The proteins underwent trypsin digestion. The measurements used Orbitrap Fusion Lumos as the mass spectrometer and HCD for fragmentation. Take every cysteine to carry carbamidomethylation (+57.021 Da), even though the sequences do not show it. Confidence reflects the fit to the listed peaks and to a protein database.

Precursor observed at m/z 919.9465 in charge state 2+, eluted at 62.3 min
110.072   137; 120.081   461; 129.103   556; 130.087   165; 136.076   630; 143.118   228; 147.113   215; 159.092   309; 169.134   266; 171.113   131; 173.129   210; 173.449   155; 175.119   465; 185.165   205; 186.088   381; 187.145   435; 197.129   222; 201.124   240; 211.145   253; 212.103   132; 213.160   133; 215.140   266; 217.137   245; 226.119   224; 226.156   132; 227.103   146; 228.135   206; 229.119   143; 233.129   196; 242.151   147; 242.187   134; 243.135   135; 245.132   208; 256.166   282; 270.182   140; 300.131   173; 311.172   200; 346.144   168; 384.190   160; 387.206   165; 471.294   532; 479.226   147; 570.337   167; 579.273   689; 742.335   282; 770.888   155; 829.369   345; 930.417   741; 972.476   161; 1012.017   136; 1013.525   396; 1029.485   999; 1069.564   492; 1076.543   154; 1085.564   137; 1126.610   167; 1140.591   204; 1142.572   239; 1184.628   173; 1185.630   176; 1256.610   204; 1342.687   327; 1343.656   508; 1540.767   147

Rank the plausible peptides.
ANNPVSNIVTSYPFCR, firm

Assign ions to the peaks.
[(1029.485, "y8"), (930.417, "y7"), (579.273, "y4"), (136.076, "imm. Y"), (1343.656, "y11"), (175.119, "y1"), (120.081, "imm. F"), (186.088, "b2"), (829.369, "y6"), (742.335, "y5"), (1142.572, "y9"), (1256.610, "y10"), (311.172, "int NPV"), (300.131, "b3"), (479.226, "b5-17")]